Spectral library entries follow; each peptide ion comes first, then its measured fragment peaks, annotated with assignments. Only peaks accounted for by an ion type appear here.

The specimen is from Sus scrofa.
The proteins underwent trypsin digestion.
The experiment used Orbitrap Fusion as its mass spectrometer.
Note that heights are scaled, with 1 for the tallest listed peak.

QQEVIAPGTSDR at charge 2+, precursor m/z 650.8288
<pre>
175.121 : 0.214 [y1]
239.117 : 0.187 [b2-H2O]
240.100 : 0.361 [b2-NH3]
257.128 : 0.098 [b2]
258.110 : 0.027 [internal QE]
316.658 : 0.046 [y6(2+)]
368.161 : 0.178 [b3-H2O]
369.146 : 0.560 [b3-NH3]
377.181 : 0.022 [y3]
386.172 : 0.083 [b3]
458.196 : 0.023 [internal PGTSD]
467.231 : 0.192 [b4-H2O]
468.216 : 0.344 [b4-NH3]
485.243 : 0.040 [b4]
535.255 : 0.072 [y5]
580.317 : 0.085 [b5-H2O]
581.304 : 0.074 [b5-NH3]
614.296 : 0.028 [y6-H2O]
615.283 : 0.078 [y6-NH3]
632.308 : 1.000 [y6]
641.831 : 0.629 [precursor-H2O(2+)]
685.339 : 0.070 [y7-H2O]
686.326 : 0.046 [y7-NH3]
703.346 : 0.900 [y7]
816.431 : 0.854 [y8]
915.499 : 0.329 [y9]
1026.532 : 0.050 [y10-H2O]
1044.543 : 0.470 [y10]
1108.535 : 0.023 [b11-H2O]
</pre>
Certainty: high